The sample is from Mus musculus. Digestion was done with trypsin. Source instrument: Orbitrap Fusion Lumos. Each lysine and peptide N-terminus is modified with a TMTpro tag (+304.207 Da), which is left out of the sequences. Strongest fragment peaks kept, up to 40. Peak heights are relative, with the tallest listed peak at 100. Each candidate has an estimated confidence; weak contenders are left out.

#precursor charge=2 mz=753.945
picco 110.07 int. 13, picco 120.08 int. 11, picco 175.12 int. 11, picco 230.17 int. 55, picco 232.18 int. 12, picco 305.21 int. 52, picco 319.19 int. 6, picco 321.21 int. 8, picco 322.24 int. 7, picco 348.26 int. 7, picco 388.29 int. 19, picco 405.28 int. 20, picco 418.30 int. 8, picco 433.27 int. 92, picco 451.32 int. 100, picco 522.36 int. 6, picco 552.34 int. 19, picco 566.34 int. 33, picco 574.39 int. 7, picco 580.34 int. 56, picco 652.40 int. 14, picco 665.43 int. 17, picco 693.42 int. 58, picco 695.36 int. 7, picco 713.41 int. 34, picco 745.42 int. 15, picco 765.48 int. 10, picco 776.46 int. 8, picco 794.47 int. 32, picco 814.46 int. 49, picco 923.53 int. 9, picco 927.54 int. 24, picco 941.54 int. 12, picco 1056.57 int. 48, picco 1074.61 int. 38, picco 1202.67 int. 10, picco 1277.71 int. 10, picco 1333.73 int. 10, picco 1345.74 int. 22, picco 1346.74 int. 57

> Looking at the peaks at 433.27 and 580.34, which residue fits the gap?
The gap equals 147.07 and corresponds to phenylalanine (F), which has a residue mass of 147.07.

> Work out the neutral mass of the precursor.
The value is 1505.875 Da, the product of (m/z − 1.00728) and 2.

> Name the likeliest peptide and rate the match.
QFLTFDK [99%]

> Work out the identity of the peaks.
m/z 451.32: y1
m/z 566.34: y2
m/z 713.41: y3
m/z 814.46: y4
m/z 927.54: y5
m/z 1074.61: y6
m/z 433.27: b1
m/z 580.34: b2
m/z 693.42: b3
m/z 794.47: b4
m/z 941.54: b5
m/z 1056.57: b6
m/z 776.46: b4-H2O
m/z 923.53: b5-H2O
m/z 405.28: a1
m/z 552.34: a2
m/z 665.43: a3
m/z 745.42: precursor-NH3²⁺
m/z 120.08: immonium F
m/z 305.21: tag ion

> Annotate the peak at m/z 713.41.
Assignment for m/z 713.41: y3, i.e. the last 3 residues (FDK), charge 1+.

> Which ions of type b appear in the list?
b1, b2, b3, b4, b5 and b6.

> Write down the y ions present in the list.
y1, y2, y3, y4, y5 and y6.

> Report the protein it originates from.
EF-hand domain-containing protein 1 (Efhc1, Q9D9T8), residues 234 to 240.